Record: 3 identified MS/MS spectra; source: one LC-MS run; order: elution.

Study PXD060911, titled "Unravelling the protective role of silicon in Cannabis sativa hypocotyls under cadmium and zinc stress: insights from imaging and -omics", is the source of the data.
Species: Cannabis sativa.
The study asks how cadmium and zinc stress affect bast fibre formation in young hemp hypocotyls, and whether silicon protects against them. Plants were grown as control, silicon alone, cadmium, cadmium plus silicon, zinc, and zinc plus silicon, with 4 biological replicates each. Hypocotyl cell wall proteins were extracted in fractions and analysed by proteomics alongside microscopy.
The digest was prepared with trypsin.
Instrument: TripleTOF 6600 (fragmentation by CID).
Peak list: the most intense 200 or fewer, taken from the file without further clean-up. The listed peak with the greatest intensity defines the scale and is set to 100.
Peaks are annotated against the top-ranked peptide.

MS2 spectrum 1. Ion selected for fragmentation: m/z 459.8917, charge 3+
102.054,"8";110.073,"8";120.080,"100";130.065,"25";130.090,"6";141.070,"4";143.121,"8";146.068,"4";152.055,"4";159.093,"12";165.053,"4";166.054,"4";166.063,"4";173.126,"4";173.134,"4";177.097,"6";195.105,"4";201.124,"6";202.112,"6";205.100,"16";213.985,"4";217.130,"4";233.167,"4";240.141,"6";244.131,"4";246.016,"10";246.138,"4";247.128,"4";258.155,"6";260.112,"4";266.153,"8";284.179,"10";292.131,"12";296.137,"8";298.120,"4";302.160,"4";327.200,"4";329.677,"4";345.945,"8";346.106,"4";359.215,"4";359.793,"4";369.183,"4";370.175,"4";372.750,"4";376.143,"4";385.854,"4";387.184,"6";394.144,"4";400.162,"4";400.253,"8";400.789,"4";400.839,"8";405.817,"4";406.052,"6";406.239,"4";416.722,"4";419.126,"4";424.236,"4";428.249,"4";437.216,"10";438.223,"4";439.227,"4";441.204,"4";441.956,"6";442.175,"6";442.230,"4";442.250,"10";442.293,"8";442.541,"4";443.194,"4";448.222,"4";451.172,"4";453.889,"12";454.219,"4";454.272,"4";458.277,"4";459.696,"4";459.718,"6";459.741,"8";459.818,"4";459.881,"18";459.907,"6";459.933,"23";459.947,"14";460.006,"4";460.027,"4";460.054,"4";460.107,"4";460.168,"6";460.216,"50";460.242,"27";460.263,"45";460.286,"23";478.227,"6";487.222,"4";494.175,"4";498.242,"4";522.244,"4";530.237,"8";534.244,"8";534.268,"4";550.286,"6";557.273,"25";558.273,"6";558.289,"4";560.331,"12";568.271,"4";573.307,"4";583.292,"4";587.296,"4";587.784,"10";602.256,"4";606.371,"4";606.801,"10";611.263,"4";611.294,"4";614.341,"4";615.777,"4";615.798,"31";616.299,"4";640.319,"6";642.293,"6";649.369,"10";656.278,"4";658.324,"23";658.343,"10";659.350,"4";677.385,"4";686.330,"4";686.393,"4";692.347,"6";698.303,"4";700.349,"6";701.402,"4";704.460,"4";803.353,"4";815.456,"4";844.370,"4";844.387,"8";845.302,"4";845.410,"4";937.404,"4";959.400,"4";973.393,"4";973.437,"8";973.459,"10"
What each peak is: imm(H) = 110.073, imm(F) = 120.080, imm(W) = 159.093, b2 = 205.100, y2 = 284.179, b3 = 292.131, int GTH = 296.137, y4-H2O = 424.236, y4 = 442.250, precursor-H2O+++ = 453.889, precursor-H2O+++ 13C = 454.219, y8-H2O++ = 478.227, y8++ = 487.222, b5 = 534.268, y5 = 557.273, y5 13C = 558.273, y10++ = 587.296, y11-H2O++ = 606.801, y11++ = 615.798, y11++ 13C = 616.299, y6-H2O = 640.319, y6 = 658.324, y7 = 844.387, y8 = 973.437
Top hit: FGSIEWTDGTHK (0.99)
Formula: C62H88N16O20
Monoisotopic mass: 1376.6361 Da
Explained intensity: 29%
Neutral mass: 1376.653 Da

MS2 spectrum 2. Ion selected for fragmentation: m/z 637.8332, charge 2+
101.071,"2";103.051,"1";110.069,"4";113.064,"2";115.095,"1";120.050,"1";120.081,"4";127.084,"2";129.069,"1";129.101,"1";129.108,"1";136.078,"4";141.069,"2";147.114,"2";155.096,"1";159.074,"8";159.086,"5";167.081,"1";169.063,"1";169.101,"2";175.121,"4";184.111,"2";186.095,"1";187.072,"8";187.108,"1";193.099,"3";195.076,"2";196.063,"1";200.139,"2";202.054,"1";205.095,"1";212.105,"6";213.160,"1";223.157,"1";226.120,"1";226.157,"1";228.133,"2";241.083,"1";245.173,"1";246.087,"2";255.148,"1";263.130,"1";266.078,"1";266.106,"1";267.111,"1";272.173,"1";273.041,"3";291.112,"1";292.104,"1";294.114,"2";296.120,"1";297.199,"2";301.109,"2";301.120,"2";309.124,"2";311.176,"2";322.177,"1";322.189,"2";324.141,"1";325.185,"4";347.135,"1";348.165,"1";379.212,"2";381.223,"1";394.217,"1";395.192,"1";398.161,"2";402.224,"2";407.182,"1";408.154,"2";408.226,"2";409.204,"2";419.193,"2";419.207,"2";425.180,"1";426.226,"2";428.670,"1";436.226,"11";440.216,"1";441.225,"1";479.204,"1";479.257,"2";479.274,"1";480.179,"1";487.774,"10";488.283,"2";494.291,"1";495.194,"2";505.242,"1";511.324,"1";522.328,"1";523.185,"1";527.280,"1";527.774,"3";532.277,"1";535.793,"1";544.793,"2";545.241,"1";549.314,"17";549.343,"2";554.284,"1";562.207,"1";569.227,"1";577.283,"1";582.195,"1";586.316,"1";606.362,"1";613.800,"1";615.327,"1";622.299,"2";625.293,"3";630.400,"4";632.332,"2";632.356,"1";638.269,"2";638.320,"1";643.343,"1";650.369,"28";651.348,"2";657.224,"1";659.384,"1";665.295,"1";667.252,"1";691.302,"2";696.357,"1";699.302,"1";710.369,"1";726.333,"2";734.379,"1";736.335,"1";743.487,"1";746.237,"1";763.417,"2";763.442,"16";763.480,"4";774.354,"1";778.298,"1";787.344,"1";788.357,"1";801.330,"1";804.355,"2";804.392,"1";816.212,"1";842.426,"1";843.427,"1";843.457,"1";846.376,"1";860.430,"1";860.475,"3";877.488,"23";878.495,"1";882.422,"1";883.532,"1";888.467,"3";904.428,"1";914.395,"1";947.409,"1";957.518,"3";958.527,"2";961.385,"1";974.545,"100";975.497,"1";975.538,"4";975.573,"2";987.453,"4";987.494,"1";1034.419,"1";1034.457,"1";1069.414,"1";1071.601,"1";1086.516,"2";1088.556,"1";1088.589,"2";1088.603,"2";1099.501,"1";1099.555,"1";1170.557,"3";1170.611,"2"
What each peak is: imm(F) = 120.081, a2 = 159.074, b2-H2O = 169.063, y1 = 175.121, b2 = 187.072, int NL-CO = 200.139, int GF = 205.095, int NL = 228.133, b3 = 301.109, y2 = 322.189, int PNL = 325.185, y3 = 379.212, b4 = 398.161, y4-NH3 = 419.207, y4 = 436.226, y9-NH3++ = 479.257, y9++ = 487.774, y5-NH3 = 532.277, y10-H2O++ = 535.793, y10++ = 544.793, y5 = 549.314, b6 = 625.293, y6-H2O = 632.356, y6 = 650.369, b7 = 726.333, y7 = 763.442, y8-NH3 = 860.475, y8 = 877.488, y8 13C = 878.495, y9-NH3 = 957.518, y9-NH3 13C = 958.527, y9 = 974.545, y10 = 1088.589
Top hit: DANPNLTLGGFR (0.99)
Formula: C55H87N17O18
Monoisotopic mass: 1273.6415 Da
Explained intensity: 54%
Neutral mass: 1273.652 Da

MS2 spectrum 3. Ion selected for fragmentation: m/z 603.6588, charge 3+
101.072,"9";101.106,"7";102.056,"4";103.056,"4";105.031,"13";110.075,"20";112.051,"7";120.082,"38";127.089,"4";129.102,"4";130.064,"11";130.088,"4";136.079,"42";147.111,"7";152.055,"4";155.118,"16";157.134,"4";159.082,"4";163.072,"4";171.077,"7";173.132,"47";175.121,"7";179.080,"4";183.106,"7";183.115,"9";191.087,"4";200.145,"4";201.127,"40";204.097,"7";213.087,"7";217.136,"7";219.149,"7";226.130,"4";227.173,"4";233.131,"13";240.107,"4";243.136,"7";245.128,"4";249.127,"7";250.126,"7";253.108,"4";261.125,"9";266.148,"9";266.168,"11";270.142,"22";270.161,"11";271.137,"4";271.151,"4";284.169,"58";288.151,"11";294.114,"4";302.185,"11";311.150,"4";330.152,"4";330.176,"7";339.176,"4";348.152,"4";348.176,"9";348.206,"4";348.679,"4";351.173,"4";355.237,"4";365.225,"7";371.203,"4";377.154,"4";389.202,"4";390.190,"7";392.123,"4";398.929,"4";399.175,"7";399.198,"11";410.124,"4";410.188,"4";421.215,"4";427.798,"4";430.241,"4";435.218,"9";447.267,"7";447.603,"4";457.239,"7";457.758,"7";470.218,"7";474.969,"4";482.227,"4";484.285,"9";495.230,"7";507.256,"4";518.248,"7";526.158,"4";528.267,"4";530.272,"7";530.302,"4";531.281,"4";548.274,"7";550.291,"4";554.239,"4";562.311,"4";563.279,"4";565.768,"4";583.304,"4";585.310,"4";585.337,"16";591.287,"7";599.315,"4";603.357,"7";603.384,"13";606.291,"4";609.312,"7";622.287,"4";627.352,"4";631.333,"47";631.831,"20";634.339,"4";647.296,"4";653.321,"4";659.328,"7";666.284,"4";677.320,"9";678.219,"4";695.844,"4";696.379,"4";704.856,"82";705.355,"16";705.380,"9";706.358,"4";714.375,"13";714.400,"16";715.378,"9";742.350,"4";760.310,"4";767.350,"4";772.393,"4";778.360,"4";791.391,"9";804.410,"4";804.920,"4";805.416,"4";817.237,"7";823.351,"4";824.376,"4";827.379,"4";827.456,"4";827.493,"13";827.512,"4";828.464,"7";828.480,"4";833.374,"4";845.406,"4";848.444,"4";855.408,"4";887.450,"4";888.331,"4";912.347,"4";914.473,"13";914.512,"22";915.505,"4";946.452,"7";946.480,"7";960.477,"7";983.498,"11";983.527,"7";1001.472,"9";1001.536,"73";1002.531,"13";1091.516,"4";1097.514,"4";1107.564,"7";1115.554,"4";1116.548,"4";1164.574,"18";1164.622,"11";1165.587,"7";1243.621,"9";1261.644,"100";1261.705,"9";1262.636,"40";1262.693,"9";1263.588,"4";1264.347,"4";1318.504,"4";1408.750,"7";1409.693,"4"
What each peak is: imm(K) = 101.106, imm(E) = 102.056, imm(F) = 120.082, y1-H2O = 129.102, y1-NH3 = 130.088, imm(Y) = 136.079, y1 = 147.111, a2 = 173.132, b2-H2O = 183.115, b2 = 201.127, int LE = 243.136, int FP = 245.128, int PY = 261.125, y2 = 284.169, y8++ = 457.758, y4 = 484.285, b5-H2O = 530.302, int PYSSL = 548.274, y5 = 585.337, b6-H2O = 627.352, y11++ = 631.333, y11++ 13C = 631.831, int PYSSLE = 677.320, y12-H2O++ = 695.844, y6-H2O = 696.379, y12++ = 704.856, y12++ 13C = 705.355, y6 = 714.375, y6 13C = 715.378, y7 = 827.456, y15++ = 848.444, y8 = 914.512, y9-H2O = 983.527, y9 = 1001.536, y9 13C = 1002.531, y10 = 1164.574, y10 13C = 1165.587, y11-H2O = 1243.621, y11 = 1261.644, y11 13C = 1262.636
Top hit: ISTVFPYSSLETSIHK (0.99)
Formula: C83H129N19O26
Monoisotopic mass: 1807.9356 Da
Explained intensity: 48%
Neutral mass: 1807.955 Da